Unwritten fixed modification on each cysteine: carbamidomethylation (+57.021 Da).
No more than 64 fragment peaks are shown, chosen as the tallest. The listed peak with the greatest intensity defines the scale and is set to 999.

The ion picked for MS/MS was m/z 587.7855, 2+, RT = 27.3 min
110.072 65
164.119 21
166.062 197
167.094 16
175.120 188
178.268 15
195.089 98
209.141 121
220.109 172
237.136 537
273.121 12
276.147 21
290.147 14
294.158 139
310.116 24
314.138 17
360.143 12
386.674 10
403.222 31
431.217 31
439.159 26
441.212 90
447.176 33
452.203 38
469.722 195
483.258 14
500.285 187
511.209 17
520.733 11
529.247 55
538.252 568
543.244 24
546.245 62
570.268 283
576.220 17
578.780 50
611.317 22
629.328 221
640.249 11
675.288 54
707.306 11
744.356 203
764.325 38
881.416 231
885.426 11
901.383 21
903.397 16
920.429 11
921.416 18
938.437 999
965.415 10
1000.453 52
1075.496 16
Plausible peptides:
1. VHGHDEPIDR | 0.99
Formula: C49H75N17O17
Monoisotopic mass: 1173.5527 Da
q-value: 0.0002
From protein: Probable 4-hydroxyphenylpyruvate dioxygenase protein (RHE_CH01745, Q2K9E6)
Species: Rhizobium etli
Observed mass: 1173.556 Da
Order not fixed by the main ion series: none
Annotation:
110.072 65 imm(H)
164.119 21 n/a
166.062 197 n/a
167.094 16 HG-CO internal
175.120 188 y1
178.268 15 n/a
195.089 98 HG internal
209.141 121 a2
220.109 172 n/a
237.136 537 b2
273.121 12 y2-NH3
276.147 21 b3-H2O
290.147 14 y2
294.158 139 b3
310.116 24 GHD internal
314.138 17 n/a
360.143 12 n/a
386.674 10 b7++
403.222 31 a4
431.217 31 b4
439.159 26 GHDE internal
441.212 90 y7++
447.176 33 HGHD internal
452.203 38 n/a
469.722 195 y8++
483.258 14 y4-NH3
500.285 187 y4
511.209 17 n/a
520.733 11 n/a
529.247 55 y9-H2O++
538.252 568 y9++
543.244 24 n/a
546.245 62 b5
570.268 283 n/a
576.220 17 n/a
578.780 50 prec-H2O++
611.317 22 y5-H2O
629.328 221 y5
640.249 11 n/a
675.288 54 b6
707.306 11 n/a
744.356 203 y6
764.325 38 n/a
881.416 231 y7
885.426 11 b8
901.383 21 n/a
903.397 16 n/a
920.429 11 y8-H2O
921.416 18 y8-NH3
938.437 999 y8
965.415 10 n/a
1000.453 52 b9
1075.496 16 y9

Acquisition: The sample under study is from Rhizobium etli CFN 42. Conditions of this sample: strain: CFN42; material: bacteroids from root nodules; setting: symbiosis with Phaseolus vulgaris; time: 18 days post-inoculation. Cleaved with trypsin. Spectra were recorded on LTQ using HCD fragmentation.